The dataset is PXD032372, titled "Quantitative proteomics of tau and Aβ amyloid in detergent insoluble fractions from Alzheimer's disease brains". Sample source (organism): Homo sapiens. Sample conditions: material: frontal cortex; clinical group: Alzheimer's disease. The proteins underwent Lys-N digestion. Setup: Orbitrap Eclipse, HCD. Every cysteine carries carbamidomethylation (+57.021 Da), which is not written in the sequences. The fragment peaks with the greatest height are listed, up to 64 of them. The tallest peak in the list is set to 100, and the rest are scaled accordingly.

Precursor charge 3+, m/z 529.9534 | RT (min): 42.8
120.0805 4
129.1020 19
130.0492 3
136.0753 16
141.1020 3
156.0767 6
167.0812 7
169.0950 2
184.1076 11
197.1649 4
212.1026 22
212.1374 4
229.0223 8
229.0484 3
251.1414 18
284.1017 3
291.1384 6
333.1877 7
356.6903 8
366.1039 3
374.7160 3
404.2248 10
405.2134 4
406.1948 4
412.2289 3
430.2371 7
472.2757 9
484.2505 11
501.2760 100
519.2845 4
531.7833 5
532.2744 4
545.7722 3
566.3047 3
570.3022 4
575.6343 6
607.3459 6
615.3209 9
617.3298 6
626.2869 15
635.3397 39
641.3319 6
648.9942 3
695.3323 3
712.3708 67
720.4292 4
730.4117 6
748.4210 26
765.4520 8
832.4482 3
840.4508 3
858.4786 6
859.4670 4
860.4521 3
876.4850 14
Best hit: KTIEYLQPNPASRA
Probability correct: 0.99
PTMs: none
Theoretical neutral mass: 1586.8417 Da
Mass error: -2.1 ppm
Cleavages seen: 8 of 13
Protein: Endophilin-A1 (SH3GL2, Q99962)
Taxon: Homo sapiens
Precursor neutral mass: 1586.838 Da
Order not fixed by the main ion series: K1-E4, S12-A14
Ion assignments: Y immonium 136.0753, internal PN-CO 184.1076, internal PN 212.1026, b2-H2O 212.1374, y5^2 251.1414, y3 333.1877, y7^2 356.6903, b6^2 374.7160, y4 404.2248, internal YLQ 405.2134, internal IEY 406.1948, internal PASR 412.2289, b4 472.2757, y5-NH3 484.2505, y5 501.2760, internal IEYL 519.2845, a5 607.3459, y6 615.3209, b5-H2O 617.3298, b5 635.3397, y7 712.3708, a6 720.4292, b6-H2O 730.4117, b6 748.4210, b7-H2O 858.4786, b7 876.4850